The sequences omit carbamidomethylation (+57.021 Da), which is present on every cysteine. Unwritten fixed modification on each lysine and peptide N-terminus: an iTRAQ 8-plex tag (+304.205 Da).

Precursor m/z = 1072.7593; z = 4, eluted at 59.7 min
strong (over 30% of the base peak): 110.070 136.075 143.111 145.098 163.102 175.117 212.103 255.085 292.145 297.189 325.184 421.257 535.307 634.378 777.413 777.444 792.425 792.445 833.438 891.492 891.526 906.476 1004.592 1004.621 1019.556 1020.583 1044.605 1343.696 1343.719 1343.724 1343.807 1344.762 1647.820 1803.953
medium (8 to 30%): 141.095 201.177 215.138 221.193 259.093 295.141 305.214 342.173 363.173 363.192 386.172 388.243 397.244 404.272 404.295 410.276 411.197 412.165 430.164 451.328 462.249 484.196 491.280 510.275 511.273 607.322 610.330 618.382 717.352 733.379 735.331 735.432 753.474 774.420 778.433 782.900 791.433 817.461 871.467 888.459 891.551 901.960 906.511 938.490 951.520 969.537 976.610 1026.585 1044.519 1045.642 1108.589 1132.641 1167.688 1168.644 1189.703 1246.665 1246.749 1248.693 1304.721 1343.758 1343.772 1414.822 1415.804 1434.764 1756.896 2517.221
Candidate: TEVSGVLYHEM(+15.99)THVWQWNGNGQAPGGLIEGIADFVR
Match probability: 85%
Calculated monoisotopic mass: 4287.1114 Da; Protein's organism: Arachis hypogaea; Precursor neutral mass: 4287.008 Da
Assigned peaks: H immonium = 110.070, Y immonium = 136.075, y1 = 175.117, internal PGG = 212.103, cleaved tag = 305.214, y3 = 421.257, y9++ = 510.275, b2 = 535.307, y5 = 607.322, b3 = 634.378, y7 = 777.413, b5 = 778.433, y16-H2O++ = 791.433, y8-H2O = 888.459, y8 = 906.476, y9 = 1019.556, y10 = 1132.641, y12 = 1246.665, y13 = 1343.724

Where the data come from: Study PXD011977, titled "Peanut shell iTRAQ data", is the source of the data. The sample was obtained from Arachis hypogaea. Conditions of this sample: run type: fraction series; material: shell; extract: high-pH reversed-phase peptide fraction; itraq channels: mixed treatment conditions. Peptides were generated by digestion with trypsin. Acquisition was done on TripleTOF 5600.